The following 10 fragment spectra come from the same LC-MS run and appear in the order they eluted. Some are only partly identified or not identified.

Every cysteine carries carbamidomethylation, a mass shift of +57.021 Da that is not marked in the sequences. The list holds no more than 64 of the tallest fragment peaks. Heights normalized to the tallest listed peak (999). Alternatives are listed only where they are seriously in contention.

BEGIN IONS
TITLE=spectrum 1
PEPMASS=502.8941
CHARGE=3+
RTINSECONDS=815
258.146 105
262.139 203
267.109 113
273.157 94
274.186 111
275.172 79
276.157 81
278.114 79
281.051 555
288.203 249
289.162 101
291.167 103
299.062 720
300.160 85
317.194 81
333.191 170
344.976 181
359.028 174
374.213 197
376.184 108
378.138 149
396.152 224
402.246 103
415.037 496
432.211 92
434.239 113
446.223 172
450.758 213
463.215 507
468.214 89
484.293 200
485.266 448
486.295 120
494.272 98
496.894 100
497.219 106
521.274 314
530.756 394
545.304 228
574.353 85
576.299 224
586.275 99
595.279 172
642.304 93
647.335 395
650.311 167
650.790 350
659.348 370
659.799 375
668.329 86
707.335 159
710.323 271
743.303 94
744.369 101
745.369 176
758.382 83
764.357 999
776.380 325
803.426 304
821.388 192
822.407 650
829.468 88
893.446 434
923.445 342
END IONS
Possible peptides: {"STEEHFEALSNDK": 0.99}
Formula: C63H95N17O26; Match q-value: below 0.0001; Order not shown by the fragments: D12-K13
Assigned peaks: 262.139 y_2, 376.184 y_3, 378.138 int EEH-18, 396.152 int EEH, 463.215 y_4, 496.894 precursor-18(3+), 497.219 precursor-17(3+), 530.756 y_9(2+), 576.299 y_5, 586.275 y_10-18(2+), 595.279 y_10(2+), 647.335 y_6, 650.790 y_11-18(2+), 659.799 y_11(2+), 710.323 y_12(2+), 776.380 y_7, 923.445 y_8
Looks chimeric with: ELGGESTWK, charge 2, m/z 503.75; its peaks: 333.191 y_2, 434.239 y_3, 521.274 y_4, 650.311 y_5, 707.335 y_6, 764.357 y_7

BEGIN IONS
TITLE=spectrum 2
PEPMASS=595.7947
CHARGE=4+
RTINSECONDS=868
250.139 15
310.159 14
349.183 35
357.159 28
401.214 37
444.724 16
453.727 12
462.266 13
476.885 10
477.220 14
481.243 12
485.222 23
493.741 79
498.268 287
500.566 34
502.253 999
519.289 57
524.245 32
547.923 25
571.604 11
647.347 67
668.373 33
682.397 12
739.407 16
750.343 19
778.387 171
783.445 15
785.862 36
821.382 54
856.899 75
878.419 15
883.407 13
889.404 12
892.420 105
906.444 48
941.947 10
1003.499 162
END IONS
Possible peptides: {"LPLMAAAAALAFWGCSSNSANTR": 0.60, "something unlisted": 0.40}
Assigned peaks: 785.862 y_14(2+), 821.382 y_15(2+), 856.899 y_16(2+), 883.407 y_17-18(2+), 892.420 y_17(2+)
Looks chimeric with: SVPQMQGISSR, charge 2, m/z 595.30; its peaks: 349.183 y_3, 462.266 y_4, 519.289 y_5, 647.347 y_6, 778.387 y_7, 1003.499 y_9

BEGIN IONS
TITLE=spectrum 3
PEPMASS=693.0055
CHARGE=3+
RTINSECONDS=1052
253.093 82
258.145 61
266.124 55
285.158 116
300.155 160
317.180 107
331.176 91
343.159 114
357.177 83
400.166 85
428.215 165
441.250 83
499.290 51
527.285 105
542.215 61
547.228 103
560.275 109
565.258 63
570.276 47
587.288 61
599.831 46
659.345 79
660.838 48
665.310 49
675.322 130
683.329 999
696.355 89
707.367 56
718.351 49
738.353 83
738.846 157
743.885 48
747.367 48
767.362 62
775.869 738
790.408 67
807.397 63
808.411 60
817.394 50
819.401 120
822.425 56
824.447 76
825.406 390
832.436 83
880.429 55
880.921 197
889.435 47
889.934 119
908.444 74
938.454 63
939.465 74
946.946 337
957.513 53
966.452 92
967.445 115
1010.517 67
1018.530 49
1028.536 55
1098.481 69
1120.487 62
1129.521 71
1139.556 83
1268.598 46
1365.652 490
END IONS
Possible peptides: {"ALDQVGQPEEADKSFSEVK": 0.99}
Formula: C89H141N23O34; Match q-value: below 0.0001; Order not shown by the fragments: A1-L2, S14-K19
Assigned peaks: 285.158 int QVG, 300.155 b_3, 343.159 int DQV, 357.177 int LDQ, 428.215 b_4, 499.290 a_5, 527.285 b_5, 570.276 y_10(2+), 683.329 y_12(2+), 696.355 y_6, 738.353 y_13-18(2+), 738.846 y_13-17(2+), 747.367 y_13(2+), 767.362 y_14-17(2+), 775.869 y_14(2+), 824.447 y_7, 825.406 y_15(2+), 880.429 y_16-18(2+), 880.921 y_16-17(2+), 889.435 y_16(2+), 938.454 b_9, 939.465 y_8, 946.946 y_17(2+), 1010.517 y_9, 1139.556 y_10, 1268.598 y_11, 1365.652 y_12

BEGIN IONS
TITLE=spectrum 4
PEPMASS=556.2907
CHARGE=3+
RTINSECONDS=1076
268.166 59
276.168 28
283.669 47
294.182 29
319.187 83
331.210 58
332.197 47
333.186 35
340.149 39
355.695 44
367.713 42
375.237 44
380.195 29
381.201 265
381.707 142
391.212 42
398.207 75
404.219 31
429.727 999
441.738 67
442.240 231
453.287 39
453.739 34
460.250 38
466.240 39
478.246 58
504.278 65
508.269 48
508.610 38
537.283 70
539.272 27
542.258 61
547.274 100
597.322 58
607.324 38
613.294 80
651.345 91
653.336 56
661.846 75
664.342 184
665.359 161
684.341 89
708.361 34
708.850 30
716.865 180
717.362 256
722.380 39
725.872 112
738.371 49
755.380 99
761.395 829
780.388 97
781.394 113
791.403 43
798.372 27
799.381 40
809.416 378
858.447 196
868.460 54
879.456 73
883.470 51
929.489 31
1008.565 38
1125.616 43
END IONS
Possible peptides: {"SGPDGKPVAPPGFEGVR": 0.99}
Formula: C74H115N21O23; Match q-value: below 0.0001; Order not shown by the fragments: S1-G2, P3-K6, P7-V8, G15-R17
Assigned peaks: 268.166 int PVA, 331.210 y_3, 381.201 y_7(2+), 398.207 int PDGK, 429.727 y_8(2+), 442.240 y_4-18, 453.739 b_10(2+), 460.250 y_4, 508.269 y_15(3+), 542.258 b_6, 607.324 y_5, 664.342 y_6, 738.371 b_8, 761.395 y_7, 791.403 b_9-18, 809.416 b_9, 858.447 y_8, 929.489 y_9, 1125.616 y_11
Looks chimeric with: TLQEGQKVEFEVTR, charge 3, m/z 555.29; its peaks: 276.168 y_2, 375.237 y_3, 504.278 y_4, 651.345 y_5, 780.388 y_6, 879.456 y_7

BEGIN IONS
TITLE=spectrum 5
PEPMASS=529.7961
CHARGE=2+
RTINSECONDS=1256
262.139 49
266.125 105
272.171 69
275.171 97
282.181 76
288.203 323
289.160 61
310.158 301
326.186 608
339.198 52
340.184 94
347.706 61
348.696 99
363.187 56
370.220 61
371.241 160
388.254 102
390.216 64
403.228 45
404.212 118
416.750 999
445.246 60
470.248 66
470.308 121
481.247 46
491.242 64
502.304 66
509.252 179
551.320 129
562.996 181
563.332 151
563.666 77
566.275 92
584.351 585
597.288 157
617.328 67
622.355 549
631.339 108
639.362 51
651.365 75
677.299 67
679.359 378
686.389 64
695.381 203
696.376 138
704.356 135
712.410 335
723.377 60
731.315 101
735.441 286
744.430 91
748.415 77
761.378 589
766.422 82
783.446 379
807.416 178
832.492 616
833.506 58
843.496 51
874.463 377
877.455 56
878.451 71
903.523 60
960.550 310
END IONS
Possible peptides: {"ALLGSDVDIR": 0.90}
Formula: C45H79N13O16; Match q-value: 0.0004; Order not shown by the fragments: A1-L2, D6-V7, I9-R10
Assigned peaks: 288.203 y_2, 403.228 y_3, 617.328 y_5, 704.356 y_6, 761.378 y_7, 874.463 y_8
Looks chimeric with: VGAPIAYIGAK, charge 2, m/z 530.31; its peaks: 275.171 y_3, 388.254 y_4, 551.320 y_5, 622.355 y_6, 735.441 y_7, 832.492 y_8, 903.523 y_9, 960.550 y_10

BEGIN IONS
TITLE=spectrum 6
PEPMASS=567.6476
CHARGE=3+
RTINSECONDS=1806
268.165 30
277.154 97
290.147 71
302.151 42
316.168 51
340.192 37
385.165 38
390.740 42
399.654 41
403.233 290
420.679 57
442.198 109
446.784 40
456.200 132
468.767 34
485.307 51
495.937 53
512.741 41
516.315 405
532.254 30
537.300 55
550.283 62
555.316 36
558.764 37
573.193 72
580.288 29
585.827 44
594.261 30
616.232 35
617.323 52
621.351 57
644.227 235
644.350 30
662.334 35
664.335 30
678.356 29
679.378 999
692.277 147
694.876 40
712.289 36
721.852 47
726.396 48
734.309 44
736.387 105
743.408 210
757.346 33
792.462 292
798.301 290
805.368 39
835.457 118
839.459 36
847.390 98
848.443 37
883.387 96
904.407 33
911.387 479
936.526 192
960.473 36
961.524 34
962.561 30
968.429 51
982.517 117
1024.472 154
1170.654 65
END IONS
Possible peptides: {"SKPFAPHPLFSGFIR": 0.90}
Formula: C83H121N21O18; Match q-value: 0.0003; Order not shown by the fragments: S1-K2, P8-L9, F10-R15
Assigned peaks: 468.767 y_8(2+), 495.937 y_13(3+), 537.300 y_9(2+), 585.827 y_10(2+), 621.351 y_11(2+), 694.876 y_12(2+), 726.396 y_6, 743.408 y_13(2+), 936.526 y_8, 1170.654 y_10
Looks chimeric with: GM(ox)CHAAPGIIYLLDR, charge 3, m/z 568.29; its peaks: 290.147 y_2, 403.233 y_3, 516.315 y_4, 573.193 b_5, 644.227 b_6, 679.378 y_5, 792.462 y_6, 798.301 b_8, 911.387 b_9, 1024.472 b_10

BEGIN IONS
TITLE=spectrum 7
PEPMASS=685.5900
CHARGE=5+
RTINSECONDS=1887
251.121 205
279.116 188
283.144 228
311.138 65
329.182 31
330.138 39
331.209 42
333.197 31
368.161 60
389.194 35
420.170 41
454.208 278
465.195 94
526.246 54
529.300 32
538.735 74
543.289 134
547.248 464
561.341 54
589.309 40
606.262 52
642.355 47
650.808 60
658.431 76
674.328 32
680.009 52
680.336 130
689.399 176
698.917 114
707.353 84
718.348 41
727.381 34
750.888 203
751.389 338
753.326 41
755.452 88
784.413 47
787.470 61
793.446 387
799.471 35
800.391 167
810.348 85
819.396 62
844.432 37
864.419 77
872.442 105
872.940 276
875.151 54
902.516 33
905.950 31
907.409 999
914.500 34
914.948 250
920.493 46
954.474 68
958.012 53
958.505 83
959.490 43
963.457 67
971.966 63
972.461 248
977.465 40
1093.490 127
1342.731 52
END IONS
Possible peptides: {"LKVFAVEPTKSPVISGGQPGPHPIQGIGAGFIPK": 0.60, "something unlisted": 0.40}
Assigned peaks: 529.300 y_16(3+), 561.341 y_5, 658.431 b_6, 689.399 y_7, 698.917 b_13(2+), 755.452 b_14(2+), 787.470 b_7, 793.446 y_16(2+), 914.500 y_19(2+), 958.012 y_20(2+), 958.505 y_20(2+) M+1
Looks chimeric with: FYGWPEDEKFLVPDGVR, charge 3, m/z 685.34; its peaks: 311.138 b_2, 331.209 y_3, 368.161 b_3, 543.289 y_5, 642.355 y_6, 902.516 y_8

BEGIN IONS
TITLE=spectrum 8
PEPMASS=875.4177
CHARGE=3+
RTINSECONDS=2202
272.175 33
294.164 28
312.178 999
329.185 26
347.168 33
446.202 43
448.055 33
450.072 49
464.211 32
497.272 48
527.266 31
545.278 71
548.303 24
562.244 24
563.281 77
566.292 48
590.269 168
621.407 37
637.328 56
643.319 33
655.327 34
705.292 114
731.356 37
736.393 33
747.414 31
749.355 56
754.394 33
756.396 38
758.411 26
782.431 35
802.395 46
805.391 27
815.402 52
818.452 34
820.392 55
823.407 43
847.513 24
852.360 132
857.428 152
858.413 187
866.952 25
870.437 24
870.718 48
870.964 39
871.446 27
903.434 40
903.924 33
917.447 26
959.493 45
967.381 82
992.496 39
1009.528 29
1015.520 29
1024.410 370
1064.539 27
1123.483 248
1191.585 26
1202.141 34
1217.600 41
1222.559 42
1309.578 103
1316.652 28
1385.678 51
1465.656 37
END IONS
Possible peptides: {"GTSFAVWAPTAAGVSVVGDFNGWDGR": 0.90}
Formula: C119H170N32O36; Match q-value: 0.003; Order not shown by the fragments: G1-A5, T10-G13, S15-N21, G22-W23, D24-R26
Assigned peaks: 347.168 y_3, 446.202 b_5-18, 464.211 b_5, 545.278 b_6-18, 563.281 b_6, 590.269 y_5, 731.356 b_7-18, 749.355 b_7, 802.395 b_8-18, 820.392 b_8, 917.447 b_9, 1217.600 b_13, 1316.652 b_14, 1385.678 b_15-18

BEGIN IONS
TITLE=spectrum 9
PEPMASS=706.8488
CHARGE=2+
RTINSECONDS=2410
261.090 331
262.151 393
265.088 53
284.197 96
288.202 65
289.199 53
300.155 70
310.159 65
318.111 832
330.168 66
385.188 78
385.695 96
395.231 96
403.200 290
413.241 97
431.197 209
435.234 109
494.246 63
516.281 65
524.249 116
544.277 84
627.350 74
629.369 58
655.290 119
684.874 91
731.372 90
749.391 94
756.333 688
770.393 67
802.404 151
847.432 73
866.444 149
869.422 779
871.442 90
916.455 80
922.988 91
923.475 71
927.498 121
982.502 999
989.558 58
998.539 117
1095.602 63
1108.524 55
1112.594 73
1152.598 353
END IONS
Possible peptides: {"MEGILLTMFDSR": 0.99}
Formula: C61H101N15O19S2; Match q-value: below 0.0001; Order not shown by the fragments: M1-E2, F9-D10, S11-R12
Assigned peaks: 261.090 b_2, 262.151 y_2, 284.197 int GIL, 300.155 int EGI, 318.111 b_3, 403.200 a_4, 413.241 int EGIL, 431.197 b_4, 516.281 a_5, 524.249 y_4, 544.277 b_5, 655.290 y_5, 756.333 y_6, 869.422 y_7, 871.442 b_8-18, 982.502 y_8, 1095.602 y_9, 1152.598 y_10

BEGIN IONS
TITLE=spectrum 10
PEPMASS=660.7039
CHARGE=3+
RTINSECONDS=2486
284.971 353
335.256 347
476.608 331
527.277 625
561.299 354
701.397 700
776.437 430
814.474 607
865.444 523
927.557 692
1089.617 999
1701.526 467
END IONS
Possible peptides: {"HLSAGVGFANVIIQGLDLR": 0.60, "something unlisted": 0.40}
Assigned peaks: 527.277 b_11(2+), 701.397 y_6, 814.474 y_7, 927.557 y_8

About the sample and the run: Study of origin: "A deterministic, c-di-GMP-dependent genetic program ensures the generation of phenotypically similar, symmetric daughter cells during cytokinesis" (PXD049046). Source species: Myxococcus xanthus. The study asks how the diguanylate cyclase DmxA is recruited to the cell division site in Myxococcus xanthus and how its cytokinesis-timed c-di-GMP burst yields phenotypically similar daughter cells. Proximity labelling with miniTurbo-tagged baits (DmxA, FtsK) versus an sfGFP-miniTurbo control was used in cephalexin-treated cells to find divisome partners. Sample details: material: cells; treatment: biotin 100 µM and cephalexin 35 µg/ml; time: 4 h; medium: 1% CTT liquid medium; extract: streptavidin enrichment of biotinylated proteins, on-bead tryptic digest. The proteins underwent trypsin digestion. Fragmentation: HCD; instrument: Orbitrap Exploris 480.